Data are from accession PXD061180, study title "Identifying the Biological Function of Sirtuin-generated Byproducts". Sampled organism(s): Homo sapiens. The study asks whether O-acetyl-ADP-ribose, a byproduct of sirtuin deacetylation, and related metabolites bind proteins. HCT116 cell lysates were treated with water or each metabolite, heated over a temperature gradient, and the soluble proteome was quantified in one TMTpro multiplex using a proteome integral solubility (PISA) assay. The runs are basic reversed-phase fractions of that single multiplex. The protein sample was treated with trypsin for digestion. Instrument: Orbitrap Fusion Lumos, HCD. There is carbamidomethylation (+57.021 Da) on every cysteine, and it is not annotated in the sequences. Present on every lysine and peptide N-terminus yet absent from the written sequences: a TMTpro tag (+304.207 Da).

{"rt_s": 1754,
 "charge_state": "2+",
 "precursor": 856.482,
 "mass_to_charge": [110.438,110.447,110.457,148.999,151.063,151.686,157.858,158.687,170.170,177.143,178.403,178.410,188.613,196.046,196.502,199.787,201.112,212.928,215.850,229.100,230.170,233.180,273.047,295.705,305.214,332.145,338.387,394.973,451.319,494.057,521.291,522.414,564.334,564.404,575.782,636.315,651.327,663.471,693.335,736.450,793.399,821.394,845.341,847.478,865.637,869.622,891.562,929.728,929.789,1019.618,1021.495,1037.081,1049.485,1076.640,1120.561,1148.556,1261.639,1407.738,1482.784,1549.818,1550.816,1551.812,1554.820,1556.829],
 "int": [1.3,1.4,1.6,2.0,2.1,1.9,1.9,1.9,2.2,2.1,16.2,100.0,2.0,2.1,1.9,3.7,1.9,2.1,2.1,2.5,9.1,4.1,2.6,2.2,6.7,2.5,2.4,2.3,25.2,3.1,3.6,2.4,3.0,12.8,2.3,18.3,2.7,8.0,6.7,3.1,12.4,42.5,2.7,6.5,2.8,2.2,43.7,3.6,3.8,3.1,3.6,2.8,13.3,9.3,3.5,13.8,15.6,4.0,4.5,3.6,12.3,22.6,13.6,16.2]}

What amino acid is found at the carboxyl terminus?
That is lysine (K).

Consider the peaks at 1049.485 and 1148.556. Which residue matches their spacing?
Gap of 99.071 observed, consistent with residue mass 99.068 for valine (V).

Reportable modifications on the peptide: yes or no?
No, none.

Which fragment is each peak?
y1 +K = 451.32, y2 +L = 564.40, y3 +V = 663.47, y5 +PM = 891.56, y6 +Q = 1019.62, y7 +G = 1076.64, b2 +SE = 521.29, b3 +D = 636.32, b4 +G = 693.34, b5 +Q = 821.39, b7 +PM = 1049.49, b8 +V = 1148.56, b9 +L = 1261.64, a5 = 793.40, a7 = 1021.50, a8 = 1120.56, prec-H2O²⁺ = 847.48, int. PM = 229.10, whole tag = 305.21

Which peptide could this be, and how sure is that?
SEDGQPMVLK 99%